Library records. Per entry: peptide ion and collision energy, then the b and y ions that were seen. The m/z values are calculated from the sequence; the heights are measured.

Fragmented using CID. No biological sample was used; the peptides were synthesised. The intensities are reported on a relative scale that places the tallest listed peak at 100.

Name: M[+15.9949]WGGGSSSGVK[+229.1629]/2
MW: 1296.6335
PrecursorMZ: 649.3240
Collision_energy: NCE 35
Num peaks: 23
334.122 11 b2
376.276 38 y1
391.143 6 b3
397.234 1 y6++
448.165 2 b4
454.256 1 y8++
475.344 10 y2
482.767 6 y9++
505.186 6 b5
532.366 22 y3
575.806 5 y10++
592.218 8 b6
619.398 100 y4
679.250 2 b7
706.430 16 y5
766.282 3 b8
793.462 9 y6
823.304 4 b9
850.483 10 y7
907.505 14 y8
922.372 10 b10
964.526 31 y9
1150.605 1 y10

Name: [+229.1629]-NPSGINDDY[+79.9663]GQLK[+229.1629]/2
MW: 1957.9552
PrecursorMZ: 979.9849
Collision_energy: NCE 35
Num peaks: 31
344.213 50 b1
376.276 65 y1
441.266 5 b2
489.360 16 y2
516.752 3 y6++
528.298 13 b3
574.265 5 y7++
585.319 19 b4
617.418 5 y3
631.287 3 y8++
674.440 15 y4
687.829 5 y9++
698.403 27 b5
716.340 8 y10++
759.856 11 y11++
808.382 33 y12++
812.446 25 b6
917.469 100 y5
927.473 84 b7
1032.496 56 y6
1042.500 61 b8
1147.523 20 y7
1261.566 24 y8
1285.530 7 b9
1342.551 2 b10
1374.650 10 y9
1431.672 20 y10
1470.610 8 b11
1518.704 12 y11
1583.694 26 b12
1615.757 63 y12

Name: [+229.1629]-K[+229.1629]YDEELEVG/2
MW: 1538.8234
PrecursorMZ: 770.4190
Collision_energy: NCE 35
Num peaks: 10
497.784 3 b4++
562.305 11 b5++
587.428 1 b1
618.847 17 b6++
683.369 100 b7++
732.903 53 b8++
865.518 4 b3
1123.604 2 b5
1236.688 2 b6
1365.730 2 b7

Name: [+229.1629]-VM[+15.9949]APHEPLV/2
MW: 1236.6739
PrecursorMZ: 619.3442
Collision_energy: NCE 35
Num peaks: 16
231.170 6 y2
328.223 40 y3
329.239 7 b1
391.215 20 b5++
455.229 2 y8++
455.736 60 b6++
457.266 5 y4
476.274 2 b2
504.263 32 b7++
547.311 30 b3
560.805 94 b8++
644.364 2 b4
691.377 3 y6
781.423 20 b5
909.450 8 y8
910.465 100 b6